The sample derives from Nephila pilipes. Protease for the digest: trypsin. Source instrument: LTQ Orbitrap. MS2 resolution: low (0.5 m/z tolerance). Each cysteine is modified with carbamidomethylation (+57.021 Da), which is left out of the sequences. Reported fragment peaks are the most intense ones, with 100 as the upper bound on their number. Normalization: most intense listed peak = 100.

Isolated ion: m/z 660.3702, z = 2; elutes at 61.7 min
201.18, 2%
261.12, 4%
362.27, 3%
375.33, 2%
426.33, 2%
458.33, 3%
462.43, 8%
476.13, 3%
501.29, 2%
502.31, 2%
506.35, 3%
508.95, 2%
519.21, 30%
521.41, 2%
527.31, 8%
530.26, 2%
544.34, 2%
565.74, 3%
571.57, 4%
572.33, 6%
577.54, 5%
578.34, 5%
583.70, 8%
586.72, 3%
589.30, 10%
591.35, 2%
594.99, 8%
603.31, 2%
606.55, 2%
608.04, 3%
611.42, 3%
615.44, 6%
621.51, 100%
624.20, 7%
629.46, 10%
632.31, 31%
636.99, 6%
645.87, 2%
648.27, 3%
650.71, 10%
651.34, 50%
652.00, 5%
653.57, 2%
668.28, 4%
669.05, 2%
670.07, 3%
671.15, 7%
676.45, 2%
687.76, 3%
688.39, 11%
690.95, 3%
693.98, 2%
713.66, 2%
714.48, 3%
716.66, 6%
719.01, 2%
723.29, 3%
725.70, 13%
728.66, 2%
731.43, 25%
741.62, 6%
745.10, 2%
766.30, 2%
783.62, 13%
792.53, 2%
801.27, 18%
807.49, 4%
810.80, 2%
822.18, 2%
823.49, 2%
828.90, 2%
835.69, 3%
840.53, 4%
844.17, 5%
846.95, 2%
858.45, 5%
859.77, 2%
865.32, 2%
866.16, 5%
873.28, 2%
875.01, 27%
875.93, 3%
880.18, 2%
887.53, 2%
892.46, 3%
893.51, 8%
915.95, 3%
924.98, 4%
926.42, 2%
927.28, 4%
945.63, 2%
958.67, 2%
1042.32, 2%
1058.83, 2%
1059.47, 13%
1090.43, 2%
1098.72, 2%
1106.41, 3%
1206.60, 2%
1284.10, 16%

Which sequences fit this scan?
LFTNIVLGSNNK, probability 99%

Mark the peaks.
362.27: b3
375.33: y3
458.33: b4-H2O
476.13: b4
501.29: y5-H2O
519.21: y5
572.33: b5-NH3
589.30: b5
594.99: y11-H2O^2
632.31: y6
651.34: parent-H2O^2
688.39: b6
731.43: y7
783.62: b7-H2O
801.27: b7
840.53: b8-H2O
858.45: b8
945.63: b9
1059.47: y10 or b10

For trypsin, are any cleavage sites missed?
None were missed.